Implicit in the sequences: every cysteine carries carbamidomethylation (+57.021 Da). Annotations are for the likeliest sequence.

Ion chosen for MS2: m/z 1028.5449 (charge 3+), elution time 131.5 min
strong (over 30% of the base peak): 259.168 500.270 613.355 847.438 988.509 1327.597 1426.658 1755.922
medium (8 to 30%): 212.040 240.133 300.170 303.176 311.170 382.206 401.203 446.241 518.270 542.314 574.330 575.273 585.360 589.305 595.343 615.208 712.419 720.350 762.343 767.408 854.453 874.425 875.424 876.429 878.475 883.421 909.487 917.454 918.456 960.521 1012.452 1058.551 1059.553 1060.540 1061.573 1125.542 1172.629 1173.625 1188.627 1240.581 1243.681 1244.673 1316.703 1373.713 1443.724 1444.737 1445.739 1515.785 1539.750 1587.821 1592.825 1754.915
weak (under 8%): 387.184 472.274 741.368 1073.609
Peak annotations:
- y8, 847.438
- y9, 960.521
- y11, 1188.627
- y6, 574.330
- y12, 1316.703
- y3, 303.176
- b9, 854.453
- y14, 1592.825
- y16++, 909.487
- y10, 1073.609
- b8, 741.368
Ranking: {"GLPTATEALDPISPQYLQDLISWSAIGAR": "90%"}
Modifications: none
Molecular formula: C139H219N35O44
Monoisotopic mass: 3082.5975 Da
Error: +5.0 ppm
Explained intensity: 13%
Bond coverage: 11 of 28
Protein match: Phospho-2-dehydro-3-deoxyheptonate aldolase (PA1750, Q9I2Y7)
Residues: 138-166
Measured neutral mass: 3082.613 Da

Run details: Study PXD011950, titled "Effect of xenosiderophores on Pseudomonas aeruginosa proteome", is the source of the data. Material from Pseudomonas aeruginosa PAO1 was analysed. Digest: trypsin. The experiment used Q Exactive as its mass spectrometer.